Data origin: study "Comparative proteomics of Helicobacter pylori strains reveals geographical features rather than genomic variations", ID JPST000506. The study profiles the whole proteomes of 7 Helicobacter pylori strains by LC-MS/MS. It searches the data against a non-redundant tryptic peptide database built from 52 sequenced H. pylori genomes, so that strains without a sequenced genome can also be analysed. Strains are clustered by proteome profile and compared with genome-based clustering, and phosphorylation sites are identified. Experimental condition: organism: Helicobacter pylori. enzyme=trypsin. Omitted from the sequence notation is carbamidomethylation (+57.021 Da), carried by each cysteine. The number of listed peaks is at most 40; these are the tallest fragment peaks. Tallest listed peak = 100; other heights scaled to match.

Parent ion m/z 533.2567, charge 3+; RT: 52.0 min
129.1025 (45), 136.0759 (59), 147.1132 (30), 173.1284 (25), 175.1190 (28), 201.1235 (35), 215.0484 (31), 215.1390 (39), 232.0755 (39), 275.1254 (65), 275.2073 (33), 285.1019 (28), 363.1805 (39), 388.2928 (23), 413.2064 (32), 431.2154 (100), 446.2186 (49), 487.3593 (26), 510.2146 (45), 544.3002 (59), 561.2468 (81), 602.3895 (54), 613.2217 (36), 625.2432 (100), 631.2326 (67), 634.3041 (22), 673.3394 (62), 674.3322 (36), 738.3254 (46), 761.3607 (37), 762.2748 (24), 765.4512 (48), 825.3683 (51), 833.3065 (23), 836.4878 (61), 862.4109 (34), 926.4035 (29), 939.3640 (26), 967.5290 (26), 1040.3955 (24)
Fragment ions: 129.1025 is y1-H2O | 136.0759 is imm Y | 147.1132 is y1 | 275.2073 is y2 | 285.1019 is b2 | 388.2928 is y3 | 487.3593 is y4 | 602.3895 is y5 | 613.2217 is b5-H2O | 631.2326 is b5 | 762.2748 is b6 | 765.4512 is y6 | 833.3065 is b7 | 836.4878 is y7 | 967.5290 is y8
Putative peptide: M[Oxidation]HCSVMAYDVIKK, 99%
Monoisotopic mass: 1596.7462 Da
Precursor error: +1.3 ppm
Bonds covered: 9 of 12
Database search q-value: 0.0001
Measured neutral mass: 1596.748 Da
Order not fixed by the main ion series: M1-H2, C3-V5
Probable second peptide in the scan: HHGVIETSLDM[Oxidation]GMR, charge 3, m/z 533.59; its peaks: 175.1190 is y1 | 275.1254 is b2 | 363.1805 is y3 | 431.2154 is b4 | 510.2146 is y4 | 544.3002 is b5 | 625.2432 is y5 | 673.3394 is b6 | 738.3254 is y6 | 926.4035 is y8